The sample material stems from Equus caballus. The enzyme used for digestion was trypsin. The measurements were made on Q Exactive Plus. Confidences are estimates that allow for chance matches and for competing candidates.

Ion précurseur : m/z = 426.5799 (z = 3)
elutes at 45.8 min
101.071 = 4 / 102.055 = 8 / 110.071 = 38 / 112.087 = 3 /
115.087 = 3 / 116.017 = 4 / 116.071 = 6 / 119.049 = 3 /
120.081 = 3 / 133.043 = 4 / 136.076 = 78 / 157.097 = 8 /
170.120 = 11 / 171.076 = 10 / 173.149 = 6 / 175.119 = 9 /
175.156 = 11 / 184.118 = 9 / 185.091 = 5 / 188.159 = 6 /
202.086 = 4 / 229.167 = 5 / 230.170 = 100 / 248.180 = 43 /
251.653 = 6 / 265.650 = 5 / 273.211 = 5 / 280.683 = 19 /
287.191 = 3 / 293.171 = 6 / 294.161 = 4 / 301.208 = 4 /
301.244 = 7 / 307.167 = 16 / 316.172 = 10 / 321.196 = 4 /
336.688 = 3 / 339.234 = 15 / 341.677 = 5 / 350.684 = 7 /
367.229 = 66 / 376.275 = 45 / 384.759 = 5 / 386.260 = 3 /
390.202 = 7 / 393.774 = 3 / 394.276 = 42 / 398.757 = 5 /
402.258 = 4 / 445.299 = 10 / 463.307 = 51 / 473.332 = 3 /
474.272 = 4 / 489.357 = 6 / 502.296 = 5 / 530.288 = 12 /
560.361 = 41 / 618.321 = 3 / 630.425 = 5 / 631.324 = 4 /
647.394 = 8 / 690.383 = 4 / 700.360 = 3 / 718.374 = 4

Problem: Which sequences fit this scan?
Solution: [TMT6plex]-HYTSPSK[TMT6plex] [very strong]

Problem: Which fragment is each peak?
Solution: 110.071 is Imm-H | 136.076 is Imm-Y | 157.097 is internal SP-CO | 184.118 is b1(2+) | 185.091 is internal SP | 230.170 is cleaved tag | 265.650 is b2(2+) | 280.683 is y3(2+) | 307.167 is b3-H2O(2+) | 316.172 is b3(2+) | 339.234 is a1 | 350.684 is b4-H2O(2+) | 367.229 is b1 | 376.275 is y1 | 445.299 is y2-H2O | 463.307 is y2 | 502.296 is a2 | 530.288 is b2 | 560.361 is y3 | 647.394 is y4 | 700.360 is b4-H2O | 718.374 is b4

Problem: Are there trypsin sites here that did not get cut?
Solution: Count: 0.

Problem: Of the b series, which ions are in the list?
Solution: b1, b2, b3 and b4.

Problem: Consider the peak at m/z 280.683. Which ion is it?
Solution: Ion: y3(2+). m/z: 280.683. Corresponds to the last 3 residues (PSK), charge 2+.